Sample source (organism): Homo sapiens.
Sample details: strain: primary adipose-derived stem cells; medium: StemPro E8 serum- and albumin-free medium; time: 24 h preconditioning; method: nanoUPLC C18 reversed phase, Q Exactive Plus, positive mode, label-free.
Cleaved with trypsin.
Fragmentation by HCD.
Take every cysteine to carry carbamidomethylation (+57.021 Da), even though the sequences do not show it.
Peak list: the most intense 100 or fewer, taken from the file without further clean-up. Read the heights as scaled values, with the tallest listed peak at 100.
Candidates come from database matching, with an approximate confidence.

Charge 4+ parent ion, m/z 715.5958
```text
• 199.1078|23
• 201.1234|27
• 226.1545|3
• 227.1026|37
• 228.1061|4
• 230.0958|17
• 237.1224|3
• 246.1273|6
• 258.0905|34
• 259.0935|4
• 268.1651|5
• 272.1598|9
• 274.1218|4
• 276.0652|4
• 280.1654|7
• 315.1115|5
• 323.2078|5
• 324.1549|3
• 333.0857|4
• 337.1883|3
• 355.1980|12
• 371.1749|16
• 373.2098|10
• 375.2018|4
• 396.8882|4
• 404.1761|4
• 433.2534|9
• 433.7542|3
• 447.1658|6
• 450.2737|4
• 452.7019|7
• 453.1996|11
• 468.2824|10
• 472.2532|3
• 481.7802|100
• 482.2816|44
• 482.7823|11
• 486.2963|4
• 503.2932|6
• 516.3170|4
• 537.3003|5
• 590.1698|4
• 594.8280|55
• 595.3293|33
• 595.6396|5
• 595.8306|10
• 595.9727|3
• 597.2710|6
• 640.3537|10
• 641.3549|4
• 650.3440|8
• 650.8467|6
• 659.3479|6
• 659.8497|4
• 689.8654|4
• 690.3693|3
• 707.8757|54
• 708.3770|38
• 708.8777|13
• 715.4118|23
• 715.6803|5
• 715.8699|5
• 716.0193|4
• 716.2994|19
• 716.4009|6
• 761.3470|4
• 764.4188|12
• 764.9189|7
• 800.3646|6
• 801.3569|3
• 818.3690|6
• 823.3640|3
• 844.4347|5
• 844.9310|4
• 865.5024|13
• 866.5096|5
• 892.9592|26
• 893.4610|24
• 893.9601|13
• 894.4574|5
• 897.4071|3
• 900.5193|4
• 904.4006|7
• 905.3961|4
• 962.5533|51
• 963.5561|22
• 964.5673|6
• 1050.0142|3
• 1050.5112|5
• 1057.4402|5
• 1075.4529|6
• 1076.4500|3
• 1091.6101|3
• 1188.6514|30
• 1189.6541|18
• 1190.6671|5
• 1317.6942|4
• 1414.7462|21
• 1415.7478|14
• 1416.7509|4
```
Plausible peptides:
* SLATLCDGPCPCLPEPEPPKHKAER (99%)
Molecular formula: C121H195N35O39S3 | Monoisotopic mass: 2858.3514 Da | Explained intensity: 88% | Source protein: Testican-1 (SPOCK1, Q08629) | Neutral mass: 2858.354 Da | Stretches of unproven order: S1-L2, C6-D7, P9-C10, P16-E17, P19-K20, A23-R25
Assigned peaks: 481.7802 y8 2+ | 594.8280 y10 2+ | 707.8757 y12 2+ | 962.5533 y8 | 482.2816 y8 2+ 13C | 708.3770 y12 2+ 13C | 227.1026 int(PE) | 258.0905 int(PC) | 595.3293 y10 2+ 13C | 1188.6514 y10 | 201.1234 b2 | 892.9592 y15 2+ | 893.4610 y15 2+ 13C | 199.1078 int(PE-CO) | 963.5561 y8 13C | 1414.7462 y12 | 1189.6541 y10 13C | 230.0958 int(PC-CO) | 371.1749 int(PCL) | 1415.7478 y12 13C | 893.9601 y15 2+ 13C2 | 708.8777 y12 2+ 13C2 | 865.5024 y7 | 355.1980 b4-H2O | 764.4188 y13 2+ | 482.7823 y8 2+ 13C2 | 453.1996 int(PEPE) | 468.2824 b5-H2O | 595.8306 y10 2+ 13C2 | 640.3537 y5 | 373.2098 b4 | 272.1598 b3 | 433.2534 y7 2+ | 650.3440 y11-H2O 2+ | 764.9189 y13 2+ 13C | 597.2710 int(PCLPE) | 246.1273 int(LC-CO) | 1075.4529 b10 | 800.3646 b8-H2O | 818.3690 b8 | 503.2932 y4 | 964.5673 y8 13C2 | 659.3479 y11 2+ | 650.8467 y11-H2O 2+ 13C | 323.2078 int(PPK) | 1057.4402 b10-H2O | 1190.6671 y10 13C2 | 537.3003 y9-H2O 2+ | 595.6396 y15 3+ | 866.5096 y7 13C | 315.1115 int(GPC) | 1050.5112 y18 2+ 13C | 894.4574 y15 2+ 13C3 | 844.4347 y14 2+ | 1416.7509 y12 13C2 | 659.8497 y11 2+ 13C | 396.8882 y10 3+ | 844.9310 y14 2+ 13C | 259.0935 int(PC) 13C | 761.3470 b7 | 375.2018 y3 | 333.0857 int(CDG) | 276.0652 int(CD) | 274.1218 int(LC) | 228.1061 int(PE) 13C | 486.2963 b5 | 641.3549 y5 13C | 1317.6942 y11 | 595.9727 y15 3+ 13C | 324.1549 int(PEP) | 433.7542 y7 2+ 13C | 472.2532 y12 3+ | 1050.0142 y18 2+ | 897.4071 b9-H2O | 226.1545 int(PK) | 1076.4500 b10 13C